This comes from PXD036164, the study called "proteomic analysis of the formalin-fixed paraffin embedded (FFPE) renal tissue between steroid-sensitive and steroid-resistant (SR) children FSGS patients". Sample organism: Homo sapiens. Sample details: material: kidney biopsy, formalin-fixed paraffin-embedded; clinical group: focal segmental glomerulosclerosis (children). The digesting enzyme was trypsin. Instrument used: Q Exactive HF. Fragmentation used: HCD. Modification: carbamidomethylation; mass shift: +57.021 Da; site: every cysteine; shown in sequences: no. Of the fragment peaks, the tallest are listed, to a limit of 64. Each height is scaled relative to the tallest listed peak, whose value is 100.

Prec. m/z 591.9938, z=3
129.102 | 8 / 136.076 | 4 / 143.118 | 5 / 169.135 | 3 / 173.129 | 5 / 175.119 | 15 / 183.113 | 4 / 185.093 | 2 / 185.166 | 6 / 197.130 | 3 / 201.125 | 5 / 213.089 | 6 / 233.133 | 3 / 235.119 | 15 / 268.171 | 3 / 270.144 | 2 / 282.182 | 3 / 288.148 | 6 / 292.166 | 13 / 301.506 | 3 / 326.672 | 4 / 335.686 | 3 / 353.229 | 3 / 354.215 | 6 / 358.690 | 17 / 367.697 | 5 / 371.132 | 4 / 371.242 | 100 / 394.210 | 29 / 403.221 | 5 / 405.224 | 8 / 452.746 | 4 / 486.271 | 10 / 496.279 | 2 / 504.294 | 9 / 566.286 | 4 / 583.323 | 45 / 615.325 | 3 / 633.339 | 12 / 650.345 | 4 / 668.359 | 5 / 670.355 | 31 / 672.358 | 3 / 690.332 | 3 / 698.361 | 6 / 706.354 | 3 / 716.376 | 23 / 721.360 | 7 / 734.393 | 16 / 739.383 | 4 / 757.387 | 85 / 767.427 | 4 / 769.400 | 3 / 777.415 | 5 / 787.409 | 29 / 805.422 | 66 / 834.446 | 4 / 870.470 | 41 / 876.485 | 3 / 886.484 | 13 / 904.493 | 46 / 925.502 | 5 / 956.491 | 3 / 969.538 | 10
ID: HPAVVETAVISSPDPVR
Estimated confidence: near certain
Competing matches: n/a
Chemical formula: C78H128N22O25
Explained intensity: 88%
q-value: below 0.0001
Precursor neutral mass: 1772.960 Da
Assigned peaks:
- y(1) +R, 175.119
- y(3) +PV, 371.242
- y(4) +D, 486.271
- y(5) +P, 583.323
- y(5) 2+, 292.166
- y(6) +S, 670.355
- y(6) 2+, 335.686
- y(7) +S, 757.387
- y(8) +I, 870.470
- y(9) +V, 969.538
- b(2) +HP, 235.119
- b(4) +AV, 405.224
- b(5) +V, 504.294
- b(6) +E, 633.339
- b(7) +T, 734.393
- b(7) 2+, 367.697
- b(8) +A, 805.422
- b(8) 2+, 403.221
- b(9) +V, 904.493
- b(9) 2+, 452.746
- y(3)-H2O, 353.229
- y(3)-NH3, 354.215
- y(5)-NH3, 566.286
- y(6)-H2O 2+, 326.672
- y(7)-H2O, 739.383
- b(3)-H2O, 288.148
- b(6)-H2O, 615.325
- b(7)-H2O, 716.376
- b(7)-H2O 2+, 358.690
- b(8)-H2O, 787.409
- b(8)-H2O 2+, 394.210
- b(9)-H2O, 886.484
- int. PV-CO, 169.135
- int. IS-CO, 173.129
- int. IS-H2O, 183.113
- int. SP, 185.093
- int. PV, 197.130
- int. IS, 201.125
- int. PD, 213.089
- int. PAVVE, 496.279